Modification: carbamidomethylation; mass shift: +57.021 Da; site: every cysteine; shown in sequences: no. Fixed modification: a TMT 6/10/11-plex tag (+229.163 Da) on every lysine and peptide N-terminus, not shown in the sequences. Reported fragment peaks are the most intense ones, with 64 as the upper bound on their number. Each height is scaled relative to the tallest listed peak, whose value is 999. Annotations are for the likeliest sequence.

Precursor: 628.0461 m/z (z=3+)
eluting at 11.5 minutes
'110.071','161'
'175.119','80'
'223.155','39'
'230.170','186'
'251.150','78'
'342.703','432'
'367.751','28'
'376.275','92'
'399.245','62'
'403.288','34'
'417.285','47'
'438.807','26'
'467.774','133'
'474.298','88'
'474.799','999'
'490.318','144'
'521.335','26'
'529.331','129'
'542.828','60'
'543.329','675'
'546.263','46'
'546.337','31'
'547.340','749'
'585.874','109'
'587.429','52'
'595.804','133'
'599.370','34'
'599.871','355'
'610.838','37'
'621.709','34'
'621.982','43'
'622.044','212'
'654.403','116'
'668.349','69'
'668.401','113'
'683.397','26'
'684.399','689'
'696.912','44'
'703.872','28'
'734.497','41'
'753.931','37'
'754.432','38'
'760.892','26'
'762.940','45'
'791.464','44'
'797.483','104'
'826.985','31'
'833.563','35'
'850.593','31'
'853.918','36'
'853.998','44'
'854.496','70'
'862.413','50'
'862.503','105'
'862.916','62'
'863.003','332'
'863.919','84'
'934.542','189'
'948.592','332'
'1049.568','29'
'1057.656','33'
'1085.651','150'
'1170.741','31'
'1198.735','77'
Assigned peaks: 376.275 is y(1) +K | 490.318 is y(2) +N | 547.340 is y(3) +G | 684.399 is y(4) +H | 342.703 is y(4)^2 | 797.483 is y(5) +L | 399.245 is y(5)^2 | 934.542 is y(6) +H | 467.774 is y(6)^2 | 1049.568 is y(7) +D | 587.429 is b(1) +K | 734.497 is b(2) +F | 367.751 is b(2)^2 | 833.563 is b(3) +V | 417.285 is b(3)^2 | 948.592 is b(4) +D | 474.799 is b(4)^2 | 1085.651 is b(5) +H | 543.329 is b(5)^2 | 1198.735 is b(6) +L | 599.871 is b(6)^2 | 668.401 is b(7)^2 +H | 696.912 is b(8)^2 +G | 753.931 is b(9)^2 +N | 529.331 is y(3)-18 | 1057.656 is a(5) | 1170.741 is a(6) | 622.044 is precursor-18^3 | 223.155 is internal-HL-28 | 251.150 is internal-HL | 110.071 is immonium H | 230.170 is cleaved tag | 754.432 is b(9)^2+i
Peptide matches:
1. KFVDHLHGNK (0.99)
Mods: only the fixed ones
Chemical formula: C78[13C]12H143N20[15N]3O20
Calculated mass: 1881.1193 Da
Precursor error: -1.5 ppm
Explained intensity: 77%
From protein: Probable alpha/beta-glucosidase agdC (CTHT_0050770, G0SD45)
Location: 345-354
Taxon: Chaetomium thermophilum
Order taken from the database: none

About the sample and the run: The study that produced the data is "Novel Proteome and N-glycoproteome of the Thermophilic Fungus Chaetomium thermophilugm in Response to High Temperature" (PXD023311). Source organism: Thermochaetoides thermophila. Recorded for this sample: strain: CGMCC 3.17990; material: mycelium; medium: CCM medium; time: 3 days growth; temperature: 30, 50 and 55 °C mixed in one TMT set; fraction: 3. The proteins underwent trypsin digestion. Instrument used: Q Exactive Plus. Fragmentation used: HCD.